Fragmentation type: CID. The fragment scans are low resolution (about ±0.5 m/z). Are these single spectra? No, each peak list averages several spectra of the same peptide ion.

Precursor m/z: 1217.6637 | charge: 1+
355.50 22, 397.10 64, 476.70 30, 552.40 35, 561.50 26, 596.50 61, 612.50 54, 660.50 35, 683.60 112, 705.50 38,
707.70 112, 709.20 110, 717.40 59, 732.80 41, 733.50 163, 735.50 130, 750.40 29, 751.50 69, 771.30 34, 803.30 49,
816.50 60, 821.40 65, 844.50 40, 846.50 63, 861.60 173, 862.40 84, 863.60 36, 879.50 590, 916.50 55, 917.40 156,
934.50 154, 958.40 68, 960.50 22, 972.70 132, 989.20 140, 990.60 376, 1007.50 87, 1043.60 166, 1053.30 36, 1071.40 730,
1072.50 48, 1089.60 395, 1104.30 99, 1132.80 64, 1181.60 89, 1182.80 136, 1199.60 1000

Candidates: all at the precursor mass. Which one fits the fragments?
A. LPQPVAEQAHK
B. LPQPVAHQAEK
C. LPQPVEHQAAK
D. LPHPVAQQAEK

LPQPVAEQAHK, labeled A. In terms of matched b and y ions, the counts are 10 for A, 6 for B, 5 for C and 3 for D.

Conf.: 99%
Peak identities: 879.50 y8, 1007.50 y9, 735.50 b7, 934.50 b9, 1071.40 b10, 861.60 y8-H2O, 990.60 y9-NH3, 717.40 b7-H2O, 916.50 b9-H2O, 1043.60 a10, 1199.60 precursor-H2O, 862.40 y8-H2O M+1, 1072.50 b10 M+1